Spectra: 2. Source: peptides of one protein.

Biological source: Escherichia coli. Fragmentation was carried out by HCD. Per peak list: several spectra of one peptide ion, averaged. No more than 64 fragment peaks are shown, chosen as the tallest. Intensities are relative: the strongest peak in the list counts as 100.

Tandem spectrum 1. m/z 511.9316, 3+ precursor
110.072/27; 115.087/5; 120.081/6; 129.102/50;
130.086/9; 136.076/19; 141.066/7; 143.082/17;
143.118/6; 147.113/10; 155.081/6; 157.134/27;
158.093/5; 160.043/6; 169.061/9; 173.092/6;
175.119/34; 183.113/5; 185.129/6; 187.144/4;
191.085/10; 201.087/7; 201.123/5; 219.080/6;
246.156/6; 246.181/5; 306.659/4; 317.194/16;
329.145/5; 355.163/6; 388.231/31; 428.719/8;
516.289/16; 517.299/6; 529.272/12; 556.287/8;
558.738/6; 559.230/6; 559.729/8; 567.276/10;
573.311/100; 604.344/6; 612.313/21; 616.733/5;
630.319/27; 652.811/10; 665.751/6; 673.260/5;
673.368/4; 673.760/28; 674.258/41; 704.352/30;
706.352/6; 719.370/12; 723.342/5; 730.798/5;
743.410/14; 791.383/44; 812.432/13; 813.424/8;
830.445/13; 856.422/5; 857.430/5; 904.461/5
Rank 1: KAGGGSATLSMGQAAAR, 99%
Fragment matches: int(AA-CO) 115.087; int(AA) 143.082; int(AT-H2O) 155.081; y1-NH3+ 158.093; int(AT) 173.092; y1+ 175.119; b2-NH3+ 183.113; int(SM-CO) 191.085; int(LS) 201.123; int(SM) 219.080; y2+ 246.156; b8-H2O++ 306.659; y3+ 317.194; y4+ 388.231; y5+ 516.289; y5+ iso1 517.299; b7+ 529.272; y6-NH3+ 556.287; y6+ 573.311; b8-H2O+ 612.313; b8+ 630.319; y7+ 704.352; b9+ 743.410; y8+ 791.383; b10-H2O+ 812.432; b10-H2O+ iso1 813.424; b10+ 830.445; y9+ 904.461

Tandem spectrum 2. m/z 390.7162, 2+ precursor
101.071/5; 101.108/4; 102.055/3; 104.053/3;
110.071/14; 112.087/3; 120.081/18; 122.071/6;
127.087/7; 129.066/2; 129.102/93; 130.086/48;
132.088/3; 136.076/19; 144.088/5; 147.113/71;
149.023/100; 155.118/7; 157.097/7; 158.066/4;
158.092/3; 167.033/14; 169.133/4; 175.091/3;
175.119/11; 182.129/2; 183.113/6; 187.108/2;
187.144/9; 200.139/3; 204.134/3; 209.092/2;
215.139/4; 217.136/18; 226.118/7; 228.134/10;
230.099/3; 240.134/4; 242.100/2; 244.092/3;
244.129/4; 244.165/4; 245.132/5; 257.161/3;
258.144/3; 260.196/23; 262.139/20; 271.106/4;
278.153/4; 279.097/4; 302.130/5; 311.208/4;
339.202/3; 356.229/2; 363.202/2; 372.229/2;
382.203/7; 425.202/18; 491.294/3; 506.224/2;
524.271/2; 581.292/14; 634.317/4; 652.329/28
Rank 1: KAGVYDK, 99%
Fragment matches: a1+ 101.108; y1-H2O+ 129.102; y1-NH3+ 130.086; Y immonium 136.076; y1+ 147.113; b2-H2O+ 182.129; b2-NH3+ 183.113; b2+ 200.139; int(AGV) 228.134; b3-NH3+ 240.134; y2-H2O+ 244.129; b3+ 257.161; y2+ 262.139; b4-NH3+ 339.202; b4+ 356.229; parent-NH3++ 382.203; y3+ 425.202; y4+ 524.271; y5+ 581.292; b6+ 634.317; y6+ 652.329

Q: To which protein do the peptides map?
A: Malate dehydrogenase (mdh, P61889).

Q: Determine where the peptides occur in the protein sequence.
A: KAGVYDK (134-140), KAGGGSATLSMGQAAAR (217-233).

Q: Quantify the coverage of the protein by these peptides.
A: 24 of 312 residues; coverage 8%.